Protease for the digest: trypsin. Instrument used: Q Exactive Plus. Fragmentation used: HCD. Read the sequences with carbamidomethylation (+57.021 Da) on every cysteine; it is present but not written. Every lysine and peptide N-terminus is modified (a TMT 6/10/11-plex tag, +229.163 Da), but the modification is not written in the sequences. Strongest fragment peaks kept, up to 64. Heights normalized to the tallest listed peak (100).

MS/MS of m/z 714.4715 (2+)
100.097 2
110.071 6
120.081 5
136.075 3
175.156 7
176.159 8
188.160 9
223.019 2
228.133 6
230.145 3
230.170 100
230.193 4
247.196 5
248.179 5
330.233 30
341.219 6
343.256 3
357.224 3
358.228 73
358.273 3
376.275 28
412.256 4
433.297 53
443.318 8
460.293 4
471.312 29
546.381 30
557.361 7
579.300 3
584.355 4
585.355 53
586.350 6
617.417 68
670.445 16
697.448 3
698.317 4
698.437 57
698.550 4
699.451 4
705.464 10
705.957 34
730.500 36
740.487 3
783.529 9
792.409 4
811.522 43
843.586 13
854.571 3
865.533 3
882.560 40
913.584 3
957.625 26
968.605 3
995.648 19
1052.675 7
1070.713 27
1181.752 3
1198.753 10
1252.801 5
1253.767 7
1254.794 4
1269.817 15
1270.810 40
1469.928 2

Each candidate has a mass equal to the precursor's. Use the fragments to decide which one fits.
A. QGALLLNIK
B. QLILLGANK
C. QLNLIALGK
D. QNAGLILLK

C = QLNLIALGK. Number of matched b and y ions: 4 for A, 6 for B, 15 for C and 6 for D.

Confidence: high, 99%
Peak annotations:
228.133	internal LN
230.170	intact tag
330.233	a1
341.219	internal LNL
358.228	b1
376.275	y1
412.256	internal NLIA
433.297	y2
443.318	a2
471.312	b2
546.381	y3
557.361	a3
585.355	b3
617.417	y4
670.445	a4
698.437	b4
705.464	parent-H2O^2
705.957	parent-NH3^2
730.500	y5
783.529	a5
811.522	b5
843.586	y6
854.571	a6
865.533	b6-NH3
882.560	b6
957.625	y7
995.648	b7
1070.713	y8